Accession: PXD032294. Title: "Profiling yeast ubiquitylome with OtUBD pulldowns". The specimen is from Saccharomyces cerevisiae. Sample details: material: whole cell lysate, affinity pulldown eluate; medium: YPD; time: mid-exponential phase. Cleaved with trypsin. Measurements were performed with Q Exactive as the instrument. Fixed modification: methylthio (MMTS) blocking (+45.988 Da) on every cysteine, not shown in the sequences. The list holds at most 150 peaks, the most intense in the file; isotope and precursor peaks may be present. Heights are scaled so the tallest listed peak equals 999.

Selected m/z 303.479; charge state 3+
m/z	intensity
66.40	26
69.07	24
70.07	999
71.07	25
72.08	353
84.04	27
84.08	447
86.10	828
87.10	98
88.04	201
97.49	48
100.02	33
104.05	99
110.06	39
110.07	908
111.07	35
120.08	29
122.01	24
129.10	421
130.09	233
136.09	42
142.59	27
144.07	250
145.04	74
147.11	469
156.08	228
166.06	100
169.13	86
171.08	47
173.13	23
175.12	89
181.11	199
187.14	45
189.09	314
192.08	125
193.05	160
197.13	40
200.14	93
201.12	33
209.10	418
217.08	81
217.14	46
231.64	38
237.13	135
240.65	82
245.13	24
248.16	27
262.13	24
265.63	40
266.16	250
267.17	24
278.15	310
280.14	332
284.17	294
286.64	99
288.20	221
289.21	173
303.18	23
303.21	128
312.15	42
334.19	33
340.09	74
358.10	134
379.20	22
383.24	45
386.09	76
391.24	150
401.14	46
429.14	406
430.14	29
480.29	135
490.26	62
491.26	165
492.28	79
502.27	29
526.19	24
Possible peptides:
  AHACPVHK, 0.99
PTMs: only the fixed ones
Molecular formula: C38H61N13O9S2
Monoisotopic mass: 907.4157 Da
Share of listed intensity explained: 57%
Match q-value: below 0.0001
From protein: Protein LDB19 (LDB19, Q12502)
Position in protein: 336-343
Neutral mass: 907.415 Da
Marked peaks: 70.07 [imm(P)] | 71.07 [imm(P) M+1] | 72.08 [imm(V)] | 84.08 [imm(K-NH3)] | 110.07 [imm(H)] | 111.07 [imm(H) M+1] | 129.10 [y(1)-H2O] | 130.09 [y(1)-NH3] | 142.59 [y(2)(2+)] | 147.11 [y(1)] | 169.13 [internal PV-CO] | 181.11 [a(2)] | 197.13 [internal PV] | 209.10 [b(2)] | 237.13 [internal VH] | 240.65 [y(4)(2+)] | 262.13 [b(3)-H2O] | 266.16 [y(2)-H2O] | 267.17 [y(2)-H2O M+1] | 280.14 [b(3)] | 284.17 [y(2)] | 334.19 [internal PVH] | 358.10 [internal HAC] | 383.24 [y(3)] | 401.14 [a(4)] | 429.14 [b(4)] | 430.14 [b(4) M+1] | 480.29 [y(4)] | 526.19 [b(5)]